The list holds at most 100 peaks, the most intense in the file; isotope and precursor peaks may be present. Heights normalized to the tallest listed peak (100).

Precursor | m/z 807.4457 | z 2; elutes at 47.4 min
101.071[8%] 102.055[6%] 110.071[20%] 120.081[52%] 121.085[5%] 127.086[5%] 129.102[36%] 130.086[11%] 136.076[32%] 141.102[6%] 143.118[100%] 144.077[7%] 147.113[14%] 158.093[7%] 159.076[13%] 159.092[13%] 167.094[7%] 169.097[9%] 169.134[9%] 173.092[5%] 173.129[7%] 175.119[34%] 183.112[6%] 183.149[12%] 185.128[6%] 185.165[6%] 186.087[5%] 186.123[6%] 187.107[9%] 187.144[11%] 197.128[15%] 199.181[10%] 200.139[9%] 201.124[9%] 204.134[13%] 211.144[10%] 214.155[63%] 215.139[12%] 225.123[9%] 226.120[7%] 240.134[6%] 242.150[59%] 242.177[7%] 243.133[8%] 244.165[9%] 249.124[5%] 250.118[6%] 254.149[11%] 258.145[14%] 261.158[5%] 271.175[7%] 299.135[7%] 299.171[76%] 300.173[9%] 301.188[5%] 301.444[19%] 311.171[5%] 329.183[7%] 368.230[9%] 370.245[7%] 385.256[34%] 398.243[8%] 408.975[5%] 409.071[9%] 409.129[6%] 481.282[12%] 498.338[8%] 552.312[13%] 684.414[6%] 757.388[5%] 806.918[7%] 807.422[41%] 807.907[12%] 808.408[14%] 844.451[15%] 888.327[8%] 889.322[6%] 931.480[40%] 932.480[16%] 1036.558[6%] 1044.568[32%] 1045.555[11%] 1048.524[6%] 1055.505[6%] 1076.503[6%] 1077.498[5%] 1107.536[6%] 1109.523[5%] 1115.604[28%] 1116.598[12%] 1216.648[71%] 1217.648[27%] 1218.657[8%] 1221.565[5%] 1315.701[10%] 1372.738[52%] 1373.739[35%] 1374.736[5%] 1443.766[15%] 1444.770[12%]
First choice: [Carbamidomethyl]-LAGVTALSC[Carbamidomethyl]WLPLR
Match confidence: 0.85
Alternatives: none in contention
Mods: carbamidomethylation on the N-terminus and carbamidomethylation on C9
Elemental formula: C73H120N20O19S
Calculated monoisotopic mass: 1612.8759 Da
Share of listed intensity explained: 60%
Cleavages seen: 12 of 13
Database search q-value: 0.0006
Measured neutral mass: 1612.877 Da
Ion assignments: 175.119 [y_1], 385.256 [y_3], 498.338 [y_4], 684.414 [y_5], 844.451 [y_6], 931.480 [y_7], 1044.568 [y_8], 1115.604 [y_9], 1216.648 [y_10], 1315.701 [y_11], 1372.738 [y_12], 1443.766 [y_13], 242.150 [b_2], 299.171 [b_3], 398.243 [b_4], 158.093 [y_1-NH3], 368.230 [y_3-NH3], 481.282 [b_5-H2O], 552.312 [b_6-H2O], 143.118 [a_1], 214.155 [a_2], 271.175 [a_3], 370.245 [a_4], 173.092 [internal TA], 173.129 [internal VT-CO], 183.112 [internal VT-H2O], 183.149 [internal LP-CO], 185.128 [internal AL], 201.124 [internal VT], 211.144 [internal LP], 240.134 [internal GVT-H2O], 258.145 [internal GVT], 329.183 [internal AGVT], 159.092 [imm(W)], 300.173 [b_3 isotope], 932.480 [y_7 isotope], 1116.598 [y_9 isotope], 1217.648 [y_10 isotope], 1218.657 [y_10 2nd isotope], 1373.739 [y_12 isotope], 1374.736 [y_12 2nd isotope], 1444.770 [y_13 isotope]

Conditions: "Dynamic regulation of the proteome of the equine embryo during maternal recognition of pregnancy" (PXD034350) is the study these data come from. The analysed material came from Equus caballus. The sample: material: embryo (conceptus). Proteins were digested with trypsin. Mass spectrometer: Q Exactive HF. Fragmentation method: HCD.